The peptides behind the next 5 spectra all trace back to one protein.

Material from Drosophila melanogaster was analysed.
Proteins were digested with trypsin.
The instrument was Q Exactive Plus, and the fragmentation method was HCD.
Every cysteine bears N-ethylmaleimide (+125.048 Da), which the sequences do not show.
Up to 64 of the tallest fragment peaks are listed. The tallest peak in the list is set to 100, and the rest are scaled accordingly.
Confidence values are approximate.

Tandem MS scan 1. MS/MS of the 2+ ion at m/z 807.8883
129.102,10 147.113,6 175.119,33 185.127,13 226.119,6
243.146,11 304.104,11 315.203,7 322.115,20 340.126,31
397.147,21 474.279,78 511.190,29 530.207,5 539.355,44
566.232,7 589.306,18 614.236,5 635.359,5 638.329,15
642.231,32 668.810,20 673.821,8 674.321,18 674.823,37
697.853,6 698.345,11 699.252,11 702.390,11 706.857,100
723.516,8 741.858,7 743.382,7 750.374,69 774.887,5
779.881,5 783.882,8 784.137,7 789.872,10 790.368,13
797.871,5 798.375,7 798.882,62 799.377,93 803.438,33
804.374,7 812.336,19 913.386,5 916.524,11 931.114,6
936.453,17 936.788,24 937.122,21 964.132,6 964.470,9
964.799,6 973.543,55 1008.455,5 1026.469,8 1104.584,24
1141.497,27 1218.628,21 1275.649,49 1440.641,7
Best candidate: DSHGNMGLTIDGNKR, 99%
Matched peaks: 175.12 (y1), 243.15 (int NK), 322.12 (b3-H2O), 340.13 (b3), 397.15 (b4), 474.28 (y4), 511.19 (b5), 589.31 (y5), 614.24 (a6), 638.33 (y12²⁺), 642.23 (b6), 697.85 (y13-H2O²⁺), 698.35 (y13-NH3²⁺), 699.25 (b7), 702.39 (y6), 706.86 (y13²⁺), 741.86 (y14-NH3²⁺), 750.37 (y14²⁺), 798.88 (parent-H2O²⁺), 799.38 (parent-NH3²⁺), 803.44 (y7), 812.34 (b8), 913.39 (b9), 916.52 (y8), 973.54 (y9), 1008.46 (b10-H2O), 1026.47 (b10), 1104.58 (y10), 1141.50 (b11), 1218.63 (y11), 1275.65 (y12)

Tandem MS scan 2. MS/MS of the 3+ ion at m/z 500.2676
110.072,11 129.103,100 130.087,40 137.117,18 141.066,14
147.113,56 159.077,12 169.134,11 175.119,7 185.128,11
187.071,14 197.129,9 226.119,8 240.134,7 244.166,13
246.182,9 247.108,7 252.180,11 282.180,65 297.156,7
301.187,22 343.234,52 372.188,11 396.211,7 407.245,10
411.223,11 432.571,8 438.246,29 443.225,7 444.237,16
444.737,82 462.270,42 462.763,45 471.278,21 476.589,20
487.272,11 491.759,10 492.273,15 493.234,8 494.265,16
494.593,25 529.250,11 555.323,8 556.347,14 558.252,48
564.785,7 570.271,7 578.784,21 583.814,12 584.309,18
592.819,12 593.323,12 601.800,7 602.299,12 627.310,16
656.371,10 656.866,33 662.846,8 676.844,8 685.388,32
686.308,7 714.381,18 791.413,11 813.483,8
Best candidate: ADKQDQKENVPVK, 99%
Matched peaks: 129.10 (y1-H2O), 130.09 (y1-NH3), 147.11 (y1), 159.08 (a2), 169.13 (int VP-CO), 187.07 (b2), 197.13 (int VP), 246.18 (y2), 297.16 (b3-H2O), 343.23 (y3), 372.19 (int DKQ), 407.25 (y7²⁺), 438.25 (y11³⁺), 443.23 (b4), 462.27 (y8-H2O²⁺), 462.76 (y8-NH3²⁺), 471.28 (y8²⁺), 476.59 (y12³⁺), 494.27 (parent-H2O³⁺), 494.59 (parent-NH3³⁺), 529.25 (b9²⁺), 556.35 (y5), 558.25 (b5), 570.27 (b10-NH3²⁺), 578.78 (b10²⁺), 583.81 (y10-H2O²⁺), 584.31 (y10-NH3²⁺), 592.82 (y10²⁺), 593.32 (y10²⁺ isotope), 627.31 (b11²⁺), 656.87 (y11²⁺), 676.84 (b12²⁺), 685.39 (y6), 686.31 (b6), 714.38 (y12²⁺), 813.48 (y7)

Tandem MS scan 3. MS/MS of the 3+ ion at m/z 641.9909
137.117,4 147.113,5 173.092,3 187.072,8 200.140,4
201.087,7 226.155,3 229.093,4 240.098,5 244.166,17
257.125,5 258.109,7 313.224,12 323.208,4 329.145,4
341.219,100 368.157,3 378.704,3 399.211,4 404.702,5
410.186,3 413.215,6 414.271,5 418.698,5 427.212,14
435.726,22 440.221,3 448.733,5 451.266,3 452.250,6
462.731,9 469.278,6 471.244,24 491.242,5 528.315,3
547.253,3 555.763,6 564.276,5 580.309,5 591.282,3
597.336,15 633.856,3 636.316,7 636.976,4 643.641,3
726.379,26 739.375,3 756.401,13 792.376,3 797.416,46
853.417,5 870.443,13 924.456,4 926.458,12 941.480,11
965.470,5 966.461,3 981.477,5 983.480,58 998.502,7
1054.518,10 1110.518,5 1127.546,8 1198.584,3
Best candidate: KALTNNNNAGEAEQQPPK, 99%
Matched peaks: 147.11 (y1), 173.09 (int EA-CO), 187.07 (int GE), 200.14 (b2), 201.09 (int EA), 226.16 (y2-H2O), 229.09 (int NN), 240.10 (int EQ-H2O), 244.17 (y2), 257.13 (int QQ), 258.11 (int EQ), 313.22 (b3), 323.21 (y3-H2O), 329.15 (int AEQ), 341.22 (y3), 378.70 (b7²⁺), 399.21 (y7²⁺), 414.27 (b4), 427.21 (b8-NH3²⁺), 435.73 (b8²⁺), 451.27 (y4-H2O), 452.25 (y4-NH3), 462.73 (b9-NH3²⁺), 469.28 (y4), 471.24 (b9²⁺), 491.24 (b10-NH3²⁺), 528.32 (b5), 555.76 (b11-NH3²⁺), 564.28 (b11²⁺), 580.31 (y5-NH3), 591.28 (b12-NH3²⁺), 597.34 (y5), 636.32 (parent-NH3³⁺), 726.38 (y6), 739.38 (b7-NH3), 756.40 (b7), 792.38 (b15²⁺), 797.42 (y7), 853.42 (b8-NH3), 870.44 (b8), 924.46 (b9-NH3), 926.46 (y8), 941.48 (b9), 965.47 (y9-H2O), 966.46 (y9-NH3), 981.48 (b10-NH3), 983.48 (y9), 998.50 (b10), 1054.52 (y10), 1110.52 (b11-NH3), 1127.55 (b11), 1198.58 (b12)

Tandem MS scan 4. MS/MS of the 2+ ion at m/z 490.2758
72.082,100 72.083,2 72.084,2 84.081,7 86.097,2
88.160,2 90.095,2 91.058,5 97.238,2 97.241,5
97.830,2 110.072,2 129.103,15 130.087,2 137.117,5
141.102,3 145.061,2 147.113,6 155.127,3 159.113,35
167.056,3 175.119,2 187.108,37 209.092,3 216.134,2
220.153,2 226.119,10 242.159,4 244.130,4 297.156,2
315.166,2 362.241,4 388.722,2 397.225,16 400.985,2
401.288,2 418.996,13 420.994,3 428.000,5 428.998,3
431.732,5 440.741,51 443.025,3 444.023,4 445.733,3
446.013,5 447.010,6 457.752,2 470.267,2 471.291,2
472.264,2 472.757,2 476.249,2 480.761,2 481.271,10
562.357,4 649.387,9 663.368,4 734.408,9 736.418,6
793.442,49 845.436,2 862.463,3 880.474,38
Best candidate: VSGSSSISKK, 99%
Matched peaks: 72.08 (Imm-V), 84.08 (Imm-K-NH3), 86.10 (Imm-L/I), 129.10 (y1-H2O), 130.09 (y1-NH3), 145.06 (int SG), 147.11 (y1), 159.11 (a2), 187.11 (b2), 216.13 (a3), 226.12 (b3-H2O), 244.13 (b3), 362.24 (y3), 397.23 (y8²⁺), 431.73 (y9-H2O²⁺), 440.74 (y9²⁺), 481.27 (parent-H2O²⁺), 562.36 (y5), 649.39 (y6), 736.42 (y7), 793.44 (y8), 862.46 (y9-H2O), 880.47 (y9)

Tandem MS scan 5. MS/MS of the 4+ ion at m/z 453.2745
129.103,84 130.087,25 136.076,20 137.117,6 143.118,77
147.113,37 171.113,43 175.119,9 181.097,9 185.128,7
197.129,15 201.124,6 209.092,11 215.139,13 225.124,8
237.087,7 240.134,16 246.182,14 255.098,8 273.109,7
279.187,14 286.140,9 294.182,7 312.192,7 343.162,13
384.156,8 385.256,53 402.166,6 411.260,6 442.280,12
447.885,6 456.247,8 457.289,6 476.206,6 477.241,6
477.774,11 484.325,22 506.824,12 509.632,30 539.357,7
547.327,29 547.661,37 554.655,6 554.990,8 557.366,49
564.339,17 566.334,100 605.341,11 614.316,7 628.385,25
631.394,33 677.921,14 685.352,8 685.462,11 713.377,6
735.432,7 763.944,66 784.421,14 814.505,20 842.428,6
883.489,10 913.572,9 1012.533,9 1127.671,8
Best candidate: LGLGDVKDVVEKPTIVK, 99%
Matched peaks: 129.10 (y1-H2O), 130.09 (y1-NH3), 143.12 (a2), 147.11 (y1), 171.11 (b2), 197.13 (int TI-H2O), 215.14 (int TI), 246.18 (y2), 279.19 (y5²⁺), 286.14 (int LGD), 294.18 (int PTI-H2O), 312.19 (int PTI), 343.16 (int GLGD), 411.26 (int PTIV), 456.25 (b5), 457.29 (y8²⁺), 506.82 (y9²⁺), 509.63 (y14³⁺), 539.36 (y5-H2O), 547.33 (y15³⁺), 547.66 (y15³⁺ isotope), 557.37 (y5), 564.34 (y10²⁺), 566.33 (y16³⁺), 628.39 (y11²⁺), 677.92 (y12²⁺), 685.46 (y6), 735.43 (y13²⁺), 763.94 (y14²⁺), 814.51 (y7), 913.57 (y8), 1127.67 (y10)

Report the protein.
Regulator of chromosome condensation (Rcc1, P25171).

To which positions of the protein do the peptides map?
KALTNNNNAGEAEQQPPK (5-22), DSHGNMGLTIDGNKR (155-169), LGLGDVKDVVEKPTIVK (325-341), ADKQDQKENVPVK (417-429), VSGSSSISKK (430-439).

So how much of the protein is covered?
Sequence coverage: 73/547 residues, 13%.